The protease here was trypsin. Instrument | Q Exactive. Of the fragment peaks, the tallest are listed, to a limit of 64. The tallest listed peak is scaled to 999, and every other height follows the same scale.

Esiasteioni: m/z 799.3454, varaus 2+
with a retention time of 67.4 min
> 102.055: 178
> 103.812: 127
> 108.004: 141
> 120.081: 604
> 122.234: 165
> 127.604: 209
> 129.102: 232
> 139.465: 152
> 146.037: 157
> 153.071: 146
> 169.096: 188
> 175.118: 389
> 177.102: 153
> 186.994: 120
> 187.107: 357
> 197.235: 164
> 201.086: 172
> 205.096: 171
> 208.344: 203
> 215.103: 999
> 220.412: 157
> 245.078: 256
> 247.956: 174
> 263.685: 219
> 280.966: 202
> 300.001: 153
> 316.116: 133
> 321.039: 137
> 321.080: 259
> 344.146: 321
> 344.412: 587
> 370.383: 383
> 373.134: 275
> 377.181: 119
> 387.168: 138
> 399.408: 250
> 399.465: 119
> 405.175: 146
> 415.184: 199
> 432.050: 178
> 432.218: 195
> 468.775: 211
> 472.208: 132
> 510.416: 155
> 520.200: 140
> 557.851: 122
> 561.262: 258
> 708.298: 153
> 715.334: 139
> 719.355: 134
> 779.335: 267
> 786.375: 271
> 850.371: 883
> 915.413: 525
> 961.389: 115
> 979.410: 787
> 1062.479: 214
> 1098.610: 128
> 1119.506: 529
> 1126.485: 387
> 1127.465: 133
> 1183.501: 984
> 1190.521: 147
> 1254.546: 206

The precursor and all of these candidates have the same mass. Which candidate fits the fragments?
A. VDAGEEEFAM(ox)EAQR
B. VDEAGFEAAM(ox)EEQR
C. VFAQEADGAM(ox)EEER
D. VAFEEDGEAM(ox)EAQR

B
Compare the matched b and y ions: 4 for A, 14 for B, 1 for C and 2 for D.

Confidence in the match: near certain, 99%
Fragment ions:
- imm E, 102.055
- imm F, 120.081
- y1, 175.118
- internal GF-CO, 177.102
- a2, 187.107
- internal EA, 201.086
- internal GF, 205.096
- b2, 215.103
- internal DE, 245.078
- internal DEA, 316.116
- b3, 344.146
- internal DEAG, 373.134
- internal EAGF, 405.175
- b4, 415.184
- y3, 432.218
- b5, 472.208
- y4, 561.262
- y5, 708.298
- y6-CH4SO, 715.334
- y6, 779.335
- y7-CH4SO, 786.375
- y7, 850.371
- y8-CH4SO, 915.413
- y8-H2O, 961.389
- y8, 979.410
- y9-CH4SO, 1062.479
- y10-CH4SO, 1119.506
- y9, 1126.485
- y10, 1183.501
- y11, 1254.546